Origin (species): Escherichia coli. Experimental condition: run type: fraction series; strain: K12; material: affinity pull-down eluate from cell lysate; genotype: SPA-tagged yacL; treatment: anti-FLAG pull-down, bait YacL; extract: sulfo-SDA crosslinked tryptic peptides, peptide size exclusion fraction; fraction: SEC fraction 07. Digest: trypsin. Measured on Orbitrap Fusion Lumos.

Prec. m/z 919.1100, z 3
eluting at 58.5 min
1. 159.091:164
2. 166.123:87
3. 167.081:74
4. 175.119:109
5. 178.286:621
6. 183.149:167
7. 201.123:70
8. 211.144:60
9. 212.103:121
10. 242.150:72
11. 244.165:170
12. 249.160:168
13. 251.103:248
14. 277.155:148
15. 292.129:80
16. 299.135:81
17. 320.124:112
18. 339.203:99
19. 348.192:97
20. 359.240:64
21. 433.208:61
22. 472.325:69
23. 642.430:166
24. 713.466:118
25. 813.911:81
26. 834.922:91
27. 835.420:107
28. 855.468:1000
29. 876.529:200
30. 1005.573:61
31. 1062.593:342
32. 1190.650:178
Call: LTGYDAVC(cam)MQPNSGAQGEYAGLLAIR
Assignment confidence: highly likely
Mods: carbamidomethylation on C8
Formula: C118H187N33O39S2
Error: -0.9 ppm
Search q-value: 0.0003
Protein: Glycine dehydrogenase (decarboxylating) (gcvP, Q8XD33)
Precursor neutral mass: 2754.308 Da
Order taken from the database: L1-A15, G21-L22, A24-I25
What each peak is: 1062.593 = y10, 876.529 = y8, 1190.650 = y11, 244.165 = a3, 642.430 = y6, 713.466 = y7, 175.119 = y1, 299.135 = int(PNS), 292.129 = int(YAG), 242.150 = int(AGL), 472.325 = y4, 359.240 = y3, 1005.573 = y9